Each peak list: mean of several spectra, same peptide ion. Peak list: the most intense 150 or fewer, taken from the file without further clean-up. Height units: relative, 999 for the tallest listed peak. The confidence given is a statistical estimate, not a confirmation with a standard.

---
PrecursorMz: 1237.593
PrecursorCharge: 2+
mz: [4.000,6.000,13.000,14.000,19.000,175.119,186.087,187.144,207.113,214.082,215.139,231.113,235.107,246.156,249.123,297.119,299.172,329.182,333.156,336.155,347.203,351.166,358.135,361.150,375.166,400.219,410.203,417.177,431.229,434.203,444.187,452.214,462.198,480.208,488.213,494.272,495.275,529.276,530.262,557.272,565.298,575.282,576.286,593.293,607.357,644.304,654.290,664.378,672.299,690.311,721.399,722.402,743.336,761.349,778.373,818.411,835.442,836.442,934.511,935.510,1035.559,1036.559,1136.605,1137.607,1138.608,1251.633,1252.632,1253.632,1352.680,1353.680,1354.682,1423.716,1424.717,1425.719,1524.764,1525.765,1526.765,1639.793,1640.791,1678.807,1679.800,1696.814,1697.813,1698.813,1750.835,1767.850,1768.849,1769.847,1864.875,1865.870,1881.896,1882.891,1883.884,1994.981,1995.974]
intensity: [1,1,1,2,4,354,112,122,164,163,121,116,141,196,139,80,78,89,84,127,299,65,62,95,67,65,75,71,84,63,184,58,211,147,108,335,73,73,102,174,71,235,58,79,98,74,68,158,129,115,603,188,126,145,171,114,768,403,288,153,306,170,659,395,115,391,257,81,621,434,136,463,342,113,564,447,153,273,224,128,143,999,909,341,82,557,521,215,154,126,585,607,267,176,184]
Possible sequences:
- GSSFTLNAGDTATDTTVNGGLFTAR, probability 99%
Modified residues: none; Molecular formula: C104H164N30O40; Calculated mass: 2473.1721 Da; Explained intensity: 90%; From protein: Antigen 43 (flu, P39180); Residues: 420-444; Taxon: Escherichia coli
What each peak is:
- y1, 175.119
- internal-NA, 186.087
- internal-TL-CO, 187.144
- internal-SF-CO, 207.113
- b3-H2O, 214.082
- internal-TL, 215.139
- internal-FT-H2O, 231.113
- internal-SF, 235.107
- y2, 246.156
- internal-FT, 249.123
- internal-LNA, 299.172
- internal-TLN, 329.182
- internal-SFT, 336.155
- y3, 347.203
- internal-NAGD, 358.135
- b4-H2O, 361.150
- internal-TLNA, 400.219
- a5, 452.214
- b5-H2O, 462.198
- b5, 480.208
- y4, 494.272
- y4 13C, 495.275
- a6, 565.298
- b6-H2O, 575.282
- b6-H2O 13C, 576.286
- b6, 593.293
- y5, 607.357
- y6, 664.378
- b7-NH3, 690.311
- y7, 721.399
- y7 13C, 722.402
- b8-NH3, 761.349
- b8, 778.373
- y8-NH3, 818.411
- y8, 835.442
- y8 13C, 836.442
- y9, 934.511
- y9 13C, 935.510
- y10, 1035.559
- y10 13C, 1036.559
- y11, 1136.605
- y11 13C, 1137.607
- y11 13C2, 1138.608
- y12, 1251.633
- y12 13C, 1252.632
- y12 13C2, 1253.632
- y13, 1352.680
- y13 13C, 1353.680
- y13 13C2, 1354.682
- y14, 1423.716
- y14 13C, 1424.717
- y14 13C2, 1425.719
- y15, 1524.764
- y15 13C, 1525.765
- y15 13C2, 1526.765
- y17-H2O, 1678.807
- y17-H2O 13C, 1679.800
- y17, 1696.814
- y17 13C, 1697.813
- y17 13C2, 1698.813
- y18-NH3, 1750.835
- y18, 1767.850
- y18 13C, 1768.849
- y18 13C2, 1769.847
- y19-NH3, 1864.875
- y19-NH3 13C, 1865.870
- y19, 1881.896
- y19 13C, 1882.891
- y19 13C2, 1883.884
- y20, 1994.981
- y20 13C, 1995.974

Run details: The sample derives from Escherichia coli. Ions fragmented via HCD.